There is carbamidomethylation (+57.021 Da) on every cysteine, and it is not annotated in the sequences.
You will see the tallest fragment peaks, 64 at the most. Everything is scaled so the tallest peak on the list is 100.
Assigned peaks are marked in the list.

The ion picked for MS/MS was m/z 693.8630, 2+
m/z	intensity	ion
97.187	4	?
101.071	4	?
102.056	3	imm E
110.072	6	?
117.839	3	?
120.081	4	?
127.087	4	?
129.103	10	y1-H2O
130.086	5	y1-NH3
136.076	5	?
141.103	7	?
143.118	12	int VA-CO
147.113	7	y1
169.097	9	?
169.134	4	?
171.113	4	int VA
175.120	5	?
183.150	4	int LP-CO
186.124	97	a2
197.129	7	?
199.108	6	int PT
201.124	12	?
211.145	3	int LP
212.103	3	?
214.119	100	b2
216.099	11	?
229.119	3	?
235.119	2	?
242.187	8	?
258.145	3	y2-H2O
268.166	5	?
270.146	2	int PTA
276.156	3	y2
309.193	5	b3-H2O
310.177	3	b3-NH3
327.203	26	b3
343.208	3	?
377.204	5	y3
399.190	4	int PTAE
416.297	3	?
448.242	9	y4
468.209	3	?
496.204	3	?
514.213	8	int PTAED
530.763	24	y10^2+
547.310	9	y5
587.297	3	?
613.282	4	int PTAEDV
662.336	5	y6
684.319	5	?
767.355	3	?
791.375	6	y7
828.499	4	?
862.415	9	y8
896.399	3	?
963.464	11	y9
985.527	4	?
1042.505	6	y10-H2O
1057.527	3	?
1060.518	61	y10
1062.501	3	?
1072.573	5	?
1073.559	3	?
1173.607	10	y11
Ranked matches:
- NVLPTAEDVATEK (confident, 99%)
Formula: C59H99N15O23
Intensity explained: 75%
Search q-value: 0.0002
Protein match: Thymosin beta (HERILL_LOCUS14099, A0A7R8V4W5)
Precursor neutral mass: 1385.711 Da
Residues whose order the peaks leave open: N1-V2

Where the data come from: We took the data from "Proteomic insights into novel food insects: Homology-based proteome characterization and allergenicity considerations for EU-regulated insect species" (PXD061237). Six edible insect species were profiled by nanoflow LC-MS/MS to build homology-based protein databases and detect allergens. The design compares species rather than treatments. Dried whole insects milled to powder; heterogeneous phase digestion with trypsin after TCEP reduction and IAA alkylation; nano-HPLC C18 (short 12 min or long 92 min gradient), Q Exactive DDA top 10. Experimental condition: material: dried whole insect powder. Protease: trypsin. The mass spectrometer used for acquisition was Q Exactive HF.